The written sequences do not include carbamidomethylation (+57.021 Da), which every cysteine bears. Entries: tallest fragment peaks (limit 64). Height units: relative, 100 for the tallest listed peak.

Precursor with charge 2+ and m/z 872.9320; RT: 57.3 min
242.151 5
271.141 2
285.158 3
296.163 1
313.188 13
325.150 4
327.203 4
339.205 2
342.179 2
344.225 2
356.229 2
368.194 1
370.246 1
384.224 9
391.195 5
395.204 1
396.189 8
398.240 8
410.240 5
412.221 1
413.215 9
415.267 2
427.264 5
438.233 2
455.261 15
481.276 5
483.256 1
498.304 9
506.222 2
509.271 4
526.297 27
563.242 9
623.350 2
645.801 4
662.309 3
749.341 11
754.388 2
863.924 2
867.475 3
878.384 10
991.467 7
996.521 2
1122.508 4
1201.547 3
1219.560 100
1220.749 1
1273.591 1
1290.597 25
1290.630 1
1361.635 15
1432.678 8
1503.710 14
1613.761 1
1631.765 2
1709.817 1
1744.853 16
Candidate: LQAAAAPMLESVGDSER
Conf.: secure
Calculated mass: 1743.8461 Da; Error: +1.9 ppm; Residues the ladder does not order: S15-R17
Identified fragments: 391.20 is y(3) +SER, 506.22 is y(4) +D, 563.24 is y(5) +G, 662.31 is y(6) +V, 749.34 is y(7) +S, 878.38 is y(8) +E, 991.47 is y(9) +L, 1122.51 is y(10) +M, 1219.56 is y(11) +P, 1290.60 is y(12) +A, 645.80 is y(12)(2+), 1361.64 is y(13) +A, 1432.68 is y(14) +A, 1503.71 is y(15) +A, 1631.77 is y(16) +Q, 242.15 is b(2) +LQ, 313.19 is b(3) +A, 384.22 is b(4) +A, 455.26 is b(5) +A, 526.30 is b(6) +A, 623.35 is b(7) +P, 754.39 is b(8) +M, 867.48 is b(9) +L, 996.52 is b(10) +E, 1201.55 is y(11)-18, 1613.76 is y(16)-18, 296.16 is b(3)-17, 438.23 is b(5)-17, 509.27 is b(6)-17, 356.23 is a(4), 427.26 is a(5), 498.30 is a(6), 863.92 is p-18(2+), 1744.85 is p, 271.14 is int QAA, 285.16 is int AAAA, 342.18 is int QAAA

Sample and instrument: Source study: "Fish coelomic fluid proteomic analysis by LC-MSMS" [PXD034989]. Proteins were subjected to digestion with trypsin. The instrument used was timsTOF Pro.